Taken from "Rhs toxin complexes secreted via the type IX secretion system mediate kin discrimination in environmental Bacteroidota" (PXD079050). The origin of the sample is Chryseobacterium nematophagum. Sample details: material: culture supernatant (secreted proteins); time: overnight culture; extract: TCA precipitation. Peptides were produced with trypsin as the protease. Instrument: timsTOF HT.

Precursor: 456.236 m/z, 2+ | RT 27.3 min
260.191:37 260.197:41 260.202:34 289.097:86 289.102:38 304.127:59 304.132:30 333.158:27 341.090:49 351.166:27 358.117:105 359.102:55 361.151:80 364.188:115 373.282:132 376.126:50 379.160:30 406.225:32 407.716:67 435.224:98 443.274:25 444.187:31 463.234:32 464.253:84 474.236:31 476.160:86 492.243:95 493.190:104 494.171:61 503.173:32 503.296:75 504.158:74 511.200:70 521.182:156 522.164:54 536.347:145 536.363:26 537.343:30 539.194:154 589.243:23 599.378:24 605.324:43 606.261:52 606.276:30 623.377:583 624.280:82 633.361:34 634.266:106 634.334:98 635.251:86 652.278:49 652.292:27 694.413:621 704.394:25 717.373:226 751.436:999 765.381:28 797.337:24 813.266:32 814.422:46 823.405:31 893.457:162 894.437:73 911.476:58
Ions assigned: y2 +LK (260.197); y3 +I (373.282); y4 +Y (536.347); b3 +NNM(ox) (376.126); b4 +Y (539.194); b5 +I (652.278); b3-H2O (358.117); b3-NH3 (359.102); b4-H2O (521.182); b4-NH3 (522.164); b5-H2O (634.266); b5-NH3 (635.251); a4 (511.200); a5 (624.280)
Top candidate: NNM(ox)YILK, probability 90%
Mods: oxidation on M3; Elemental formula: C40H66N10O12S; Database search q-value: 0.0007; Source protein: Polyisoprenoid-binding protein (D1631_16615, A0A3M7TJ14); Location: 113-119; Observed mass: 910.457 Da